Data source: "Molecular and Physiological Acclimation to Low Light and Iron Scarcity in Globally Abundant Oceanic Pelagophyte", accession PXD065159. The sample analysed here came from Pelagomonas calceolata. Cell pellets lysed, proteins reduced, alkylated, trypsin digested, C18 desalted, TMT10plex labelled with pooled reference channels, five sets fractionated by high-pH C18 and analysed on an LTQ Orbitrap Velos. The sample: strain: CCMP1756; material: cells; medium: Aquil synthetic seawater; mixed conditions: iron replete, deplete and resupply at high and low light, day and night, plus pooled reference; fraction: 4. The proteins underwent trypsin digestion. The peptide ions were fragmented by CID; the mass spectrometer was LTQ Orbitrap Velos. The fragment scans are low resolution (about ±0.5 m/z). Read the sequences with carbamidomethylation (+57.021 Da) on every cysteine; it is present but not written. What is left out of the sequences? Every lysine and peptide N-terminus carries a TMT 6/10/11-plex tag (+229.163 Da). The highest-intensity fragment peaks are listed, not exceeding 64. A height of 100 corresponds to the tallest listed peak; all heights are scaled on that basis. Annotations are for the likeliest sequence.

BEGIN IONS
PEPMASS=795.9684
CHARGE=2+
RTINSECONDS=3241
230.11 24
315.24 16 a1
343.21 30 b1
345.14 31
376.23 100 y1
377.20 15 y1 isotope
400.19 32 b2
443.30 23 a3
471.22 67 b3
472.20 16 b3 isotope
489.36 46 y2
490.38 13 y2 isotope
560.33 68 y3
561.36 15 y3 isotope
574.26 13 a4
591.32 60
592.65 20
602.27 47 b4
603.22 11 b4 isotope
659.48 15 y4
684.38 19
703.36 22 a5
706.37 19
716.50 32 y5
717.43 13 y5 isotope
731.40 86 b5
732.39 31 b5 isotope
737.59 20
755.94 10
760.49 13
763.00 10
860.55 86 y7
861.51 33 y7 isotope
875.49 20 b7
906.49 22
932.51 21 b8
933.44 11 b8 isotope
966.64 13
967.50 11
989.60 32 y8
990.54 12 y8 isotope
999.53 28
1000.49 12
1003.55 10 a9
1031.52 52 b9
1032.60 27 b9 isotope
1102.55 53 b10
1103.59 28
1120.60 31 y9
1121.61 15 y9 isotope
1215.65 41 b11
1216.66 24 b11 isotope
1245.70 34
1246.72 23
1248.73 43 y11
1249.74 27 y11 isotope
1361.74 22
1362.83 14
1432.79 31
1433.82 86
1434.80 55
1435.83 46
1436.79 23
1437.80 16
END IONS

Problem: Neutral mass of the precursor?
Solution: 1589.922 Da, found by subtracting 1.00728 from the m/z and multiplying the difference by 2.

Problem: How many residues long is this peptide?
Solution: Length: 12 residues.

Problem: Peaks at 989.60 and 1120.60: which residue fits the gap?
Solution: The peaks are 131.00 apart, matching methionine (M) with residue mass 131.04.

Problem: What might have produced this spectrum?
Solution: LGAMEGSGVAIK (near certain, 99%)